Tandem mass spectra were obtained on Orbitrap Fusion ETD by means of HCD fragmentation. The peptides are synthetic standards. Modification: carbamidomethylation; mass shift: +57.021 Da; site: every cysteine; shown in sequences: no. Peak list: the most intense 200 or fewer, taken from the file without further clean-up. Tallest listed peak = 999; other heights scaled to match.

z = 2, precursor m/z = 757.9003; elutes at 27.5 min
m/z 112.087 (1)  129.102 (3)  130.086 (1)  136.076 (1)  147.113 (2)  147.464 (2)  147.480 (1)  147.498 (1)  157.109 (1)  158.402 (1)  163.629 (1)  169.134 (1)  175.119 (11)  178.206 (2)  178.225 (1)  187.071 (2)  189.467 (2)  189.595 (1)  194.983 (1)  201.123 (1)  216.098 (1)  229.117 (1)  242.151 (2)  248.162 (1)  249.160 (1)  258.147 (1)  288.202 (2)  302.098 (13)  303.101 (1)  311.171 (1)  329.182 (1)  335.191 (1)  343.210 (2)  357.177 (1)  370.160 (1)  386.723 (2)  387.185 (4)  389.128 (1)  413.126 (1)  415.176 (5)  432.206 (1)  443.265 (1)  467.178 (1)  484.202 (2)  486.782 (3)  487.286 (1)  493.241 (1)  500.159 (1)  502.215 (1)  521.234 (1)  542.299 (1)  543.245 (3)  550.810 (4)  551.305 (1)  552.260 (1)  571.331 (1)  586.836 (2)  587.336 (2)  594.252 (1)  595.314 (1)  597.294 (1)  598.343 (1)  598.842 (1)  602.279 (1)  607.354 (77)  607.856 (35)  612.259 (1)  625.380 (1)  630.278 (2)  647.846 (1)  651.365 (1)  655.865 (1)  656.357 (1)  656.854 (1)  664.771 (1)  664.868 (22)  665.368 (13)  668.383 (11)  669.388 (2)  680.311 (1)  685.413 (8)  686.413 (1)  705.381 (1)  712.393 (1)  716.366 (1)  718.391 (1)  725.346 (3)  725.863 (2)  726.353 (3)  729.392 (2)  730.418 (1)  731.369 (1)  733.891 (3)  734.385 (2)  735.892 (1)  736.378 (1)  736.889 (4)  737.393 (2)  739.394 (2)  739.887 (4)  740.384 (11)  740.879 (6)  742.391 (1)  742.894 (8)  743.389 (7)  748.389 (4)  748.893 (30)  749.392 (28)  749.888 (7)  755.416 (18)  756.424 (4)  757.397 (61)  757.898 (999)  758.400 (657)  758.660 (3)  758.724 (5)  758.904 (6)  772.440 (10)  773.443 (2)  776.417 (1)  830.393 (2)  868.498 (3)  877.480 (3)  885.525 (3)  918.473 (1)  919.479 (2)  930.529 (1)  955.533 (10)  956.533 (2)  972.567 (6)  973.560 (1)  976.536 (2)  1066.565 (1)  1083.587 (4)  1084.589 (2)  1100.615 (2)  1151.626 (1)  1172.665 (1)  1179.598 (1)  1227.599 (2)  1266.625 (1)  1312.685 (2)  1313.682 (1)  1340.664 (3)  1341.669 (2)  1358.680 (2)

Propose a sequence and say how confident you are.
GEDLQSISPGSRLR (99%)

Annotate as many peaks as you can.
ion	m/z
imm R-NH3	112.09
y1-H2O	157.11
y1	175.12
b2	187.07
internal-SI	201.12
internal-QS	216.10
internal-DL	229.12
internal-LQ	242.15
y2	288.20
b3	302.10
b3 isotope	303.10
internal-LQS-H2O	311.17
internal-LQS	329.18
internal-DLQ	357.18
y7++	386.72
a4	387.19
b4	415.18
y8++	443.27
y9++	486.78
y9++ isotope	487.29
y10-NH3++	542.30
b5	543.25
y10++	550.81
y10++ isotope	551.31
y5-NH3	571.33
y11-H2O++	598.34
y11-H2O++ isotope	598.84
a6	602.28
y11++	607.35
y11++ isotope	607.86
b6-H2O	612.26
b6	630.28
y12-H2O++	655.87
y12-NH3++	656.36
y12-NH3++ isotope	656.85
y12++	664.87
y12++ isotope	665.37
y6-NH3	668.38
y6-NH3 isotope	669.39
y6	685.41
y6 isotope	686.41
b7-H2O	725.35
b7-H2O isotope	726.35
y13++	729.39
p-H2O++	748.89
p-H2O++ isotope	749.39
p-H2O++ 2nd isotope	749.89
y7-NH3	755.42
y7-NH3 isotope	756.42
p++	757.90
p++ isotope	758.40
p++ 2nd isotope	758.90
y7	772.44
y7 isotope	773.44
b8	830.39
y8-NH3	868.50
y8	885.53
y9-NH3	955.53
y9-NH3 isotope	956.53
y9	972.57
y9 isotope	973.56
y10-NH3	1083.59
y10-NH3 isotope	1084.59
y10	1100.62
b12	1227.60
a13	1312.69
a13 isotope	1313.68
b13	1340.66
b13 isotope	1341.67

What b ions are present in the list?
b2, b3, b4, b5, b6, b8, b12 and b13.